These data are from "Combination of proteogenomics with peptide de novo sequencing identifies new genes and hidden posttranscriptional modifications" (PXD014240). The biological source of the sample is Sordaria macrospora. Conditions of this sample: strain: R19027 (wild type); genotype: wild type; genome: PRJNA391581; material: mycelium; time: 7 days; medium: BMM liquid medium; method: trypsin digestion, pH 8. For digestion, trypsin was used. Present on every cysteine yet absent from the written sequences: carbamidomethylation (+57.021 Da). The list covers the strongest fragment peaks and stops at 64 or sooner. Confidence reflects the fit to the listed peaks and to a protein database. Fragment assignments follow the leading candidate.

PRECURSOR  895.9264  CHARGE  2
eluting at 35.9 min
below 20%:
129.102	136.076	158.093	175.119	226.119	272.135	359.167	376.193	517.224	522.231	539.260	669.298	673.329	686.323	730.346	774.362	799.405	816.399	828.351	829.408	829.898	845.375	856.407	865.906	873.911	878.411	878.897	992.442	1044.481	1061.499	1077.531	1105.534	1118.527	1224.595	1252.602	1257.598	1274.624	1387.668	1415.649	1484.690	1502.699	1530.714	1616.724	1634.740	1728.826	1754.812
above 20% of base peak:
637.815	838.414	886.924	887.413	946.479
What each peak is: {"Imm-Y": 136.076, "y1-NH3": 158.093, "y1": 175.119, "b2-H2O": 226.119, "y2-NH3": 272.135, "y3-NH3": 359.167, "y3": 376.193, "b5": 517.224, "y4-NH3": 522.231, "y4": 539.260, "y10 2+": 637.815, "y5-NH3": 669.298, "b6": 673.329, "y5": 686.323, "b7": 730.346, "y13 2+": 774.362, "y6": 799.405, "b8-NH3": 828.351, "y14-H2O 2+": 829.408, "y14-NH3 2+": 829.898, "y14 2+": 838.414, "b8": 845.375, "parent-H2O 2+": 886.924, "parent-NH3 2+": 887.413, "y7": 946.479, "b9": 992.442, "y8-NH3": 1044.481, "y8": 1061.499, "a10": 1077.531, "b10": 1105.534, "y9": 1118.527, "a11": 1224.595, "b11": 1252.602, "y10-NH3": 1257.598, "y10": 1274.624, "a12": 1387.668, "b12": 1415.649, "b13-H2O": 1484.690, "b13": 1502.699, "y13-NH3": 1530.714, "b14": 1616.724}
Leading candidate: DKGTDRGDFIFYSNR
Chance of being right: 99%
Modifications: none; Elemental formula: C78H115N23O26; Calculated mass: 1789.8384 Da; Error: -0.1 ppm; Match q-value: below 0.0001; Protein's organism: Sordaria macrospora; Observed mass: 1789.838 Da